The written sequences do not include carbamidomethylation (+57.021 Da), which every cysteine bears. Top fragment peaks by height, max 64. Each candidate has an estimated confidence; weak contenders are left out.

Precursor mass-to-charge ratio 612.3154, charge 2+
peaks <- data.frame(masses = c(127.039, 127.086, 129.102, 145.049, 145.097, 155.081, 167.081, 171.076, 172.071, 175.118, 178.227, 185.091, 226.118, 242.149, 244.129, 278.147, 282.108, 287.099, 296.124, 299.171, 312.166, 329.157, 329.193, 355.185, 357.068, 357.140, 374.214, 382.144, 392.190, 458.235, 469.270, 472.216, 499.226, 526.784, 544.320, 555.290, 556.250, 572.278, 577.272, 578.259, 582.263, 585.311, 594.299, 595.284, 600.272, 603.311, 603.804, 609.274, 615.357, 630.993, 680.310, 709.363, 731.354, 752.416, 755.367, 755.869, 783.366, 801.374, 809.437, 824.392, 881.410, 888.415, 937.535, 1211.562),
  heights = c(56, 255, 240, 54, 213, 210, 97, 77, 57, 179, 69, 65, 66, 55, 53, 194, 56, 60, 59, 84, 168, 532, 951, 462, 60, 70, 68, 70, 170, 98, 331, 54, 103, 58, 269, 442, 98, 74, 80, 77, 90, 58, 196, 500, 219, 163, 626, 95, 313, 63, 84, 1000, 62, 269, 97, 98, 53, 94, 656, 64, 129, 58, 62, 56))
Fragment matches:
175.12 → y1+
374.21 → y4+
544.32 → y6+
615.36 → y7+
752.42 → y8+
809.44 → y9+
937.54 → y10+
469.27 → y10++
526.78 → y11++
555.29 → y12++
172.07 → b2+
287.10 → b3+
472.22 → b5+
609.27 → b6+
680.31 → b7+
603.31 → parent-H2O++
603.80 → parent-NH3++
242.15 → internal-AGL
299.17 → internal-GLAG
Hits:
#1 NGDKGHAGLAGAR [0.99]
Error: -0.4 ppm
Explained intensity: 34%
Bonds covered: 9 of 12
Protein match: Collagen alpha-2(I) chain (COL1A2, P08123)
Protein positions: 507-519
Species: Homo sapiens
Measured neutral mass: 1222.616 Da

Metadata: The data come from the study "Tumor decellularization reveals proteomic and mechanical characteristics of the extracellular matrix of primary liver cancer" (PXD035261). The sample was sourced from Homo sapiens. The study characterizes the extracellular matrix of primary liver cancers (hepatocellular carcinoma and cholangiocarcinoma) by decellularizing tumor and adjacent liver tissue and profiling the matrix proteome, alongside mechanical testing. Tumor and adjacent non-tumor matrix scaffolds from patients were analyzed by label-free proteomics, some with repeat injections. Digest: trypsin. Instrument: Orbitrap Fusion Lumos; fragmentation: HCD.